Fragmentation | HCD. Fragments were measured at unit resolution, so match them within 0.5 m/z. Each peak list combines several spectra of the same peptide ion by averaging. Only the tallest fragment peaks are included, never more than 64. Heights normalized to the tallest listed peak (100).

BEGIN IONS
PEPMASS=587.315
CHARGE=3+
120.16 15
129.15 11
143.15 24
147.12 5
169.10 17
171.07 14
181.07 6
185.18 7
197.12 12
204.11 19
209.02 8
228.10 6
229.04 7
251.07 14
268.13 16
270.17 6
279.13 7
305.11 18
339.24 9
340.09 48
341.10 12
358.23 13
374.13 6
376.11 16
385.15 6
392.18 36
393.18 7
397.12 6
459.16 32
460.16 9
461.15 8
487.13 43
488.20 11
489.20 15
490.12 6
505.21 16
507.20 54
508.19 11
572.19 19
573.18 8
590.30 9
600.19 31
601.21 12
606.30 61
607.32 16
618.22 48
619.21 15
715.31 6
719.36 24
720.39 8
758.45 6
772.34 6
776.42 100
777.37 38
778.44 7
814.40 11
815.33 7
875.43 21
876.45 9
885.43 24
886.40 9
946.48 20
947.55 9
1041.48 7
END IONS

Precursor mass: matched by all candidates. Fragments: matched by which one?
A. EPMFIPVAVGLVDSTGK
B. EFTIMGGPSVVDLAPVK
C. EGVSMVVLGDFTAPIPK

Answer: A
Matched ions (b and y): 18 for A, 1 for B and 3 for C.

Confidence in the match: 99%
Peaks accounted for:
- immonium F, 120.16
- y1-H2O, 129.15
- y1, 147.12
- y2, 204.11
- b2-H2O, 209.02
- y3, 305.11
- b3-H2O, 340.09
- b3 or b6 2+, 358.23
- y4-H2O, 374.13
- y4, 392.18
- y4 isotope, 393.18
- b4-H2O, 487.13
- b4-H2O isotope, 488.20
- y5-H2O, 489.20
- y5-H2O isotope, 490.12
- b4, 505.21
- y5, 507.20
- y5 isotope, 508.19
- y12 2+, 572.19
- a5, 590.30
- b5-H2O, 600.19
- b5-H2O isotope, 601.21
- y6, 606.30
- y6 isotope, 607.32
- b5, 618.22
- b5 isotope, 619.21
- b6, 715.31
- y7, 719.36
- y7 isotope, 720.39
- y8, 776.42
- y8 isotope, 777.37
- b7, 814.40
- b7 isotope, 815.33
- y9, 875.43
- y9 isotope, 876.45
- b8, 885.43
- b8 isotope, 886.40
- y10, 946.48
- y10 isotope, 947.55
- b10, 1041.48